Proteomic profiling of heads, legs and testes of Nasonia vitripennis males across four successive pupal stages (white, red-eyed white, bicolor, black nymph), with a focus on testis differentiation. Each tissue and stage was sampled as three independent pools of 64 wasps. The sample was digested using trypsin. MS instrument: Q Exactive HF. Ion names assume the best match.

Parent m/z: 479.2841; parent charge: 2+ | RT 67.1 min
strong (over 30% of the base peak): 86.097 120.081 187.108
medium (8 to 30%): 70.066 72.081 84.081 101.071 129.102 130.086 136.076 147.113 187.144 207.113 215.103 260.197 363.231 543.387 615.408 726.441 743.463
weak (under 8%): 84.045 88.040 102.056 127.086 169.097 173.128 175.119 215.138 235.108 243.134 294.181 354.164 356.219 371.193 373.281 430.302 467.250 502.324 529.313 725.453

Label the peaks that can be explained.
m/z 147.113: y1
m/z 260.197: y2
m/z 373.281: y3
m/z 502.324: y4
m/z 615.408: y5
m/z 743.463: y6
m/z 215.103: b2
m/z 129.102: y1-18
m/z 130.086: y1-17
m/z 725.453: y6-18
m/z 726.441: y6-17
m/z 363.231: y6-18^2
m/z 88.040: a1
m/z 187.108: a2
m/z 215.138: int. LE-28
m/z 243.134: int. LE
m/z 356.219: int. LEL
m/z 371.193: int. QLE
m/z 72.081: imm(V)
m/z 84.045: imm(E-18)
m/z 84.081: imm(K-17)
m/z 86.097: imm(L/I)
m/z 101.071: imm(Q)
m/z 102.056: imm(E)

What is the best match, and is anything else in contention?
{"DVQLELLK": "confident, 98%"}

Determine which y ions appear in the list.
y1, y2, y3, y4, y5 and y6.

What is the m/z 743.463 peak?
That's y6 at m/z 743.463, in other words the last 6 residues (QLELLK), charge 1+.

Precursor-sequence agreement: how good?
The m/z should be 479.2844 in theory, so the error is -0.6 ppm.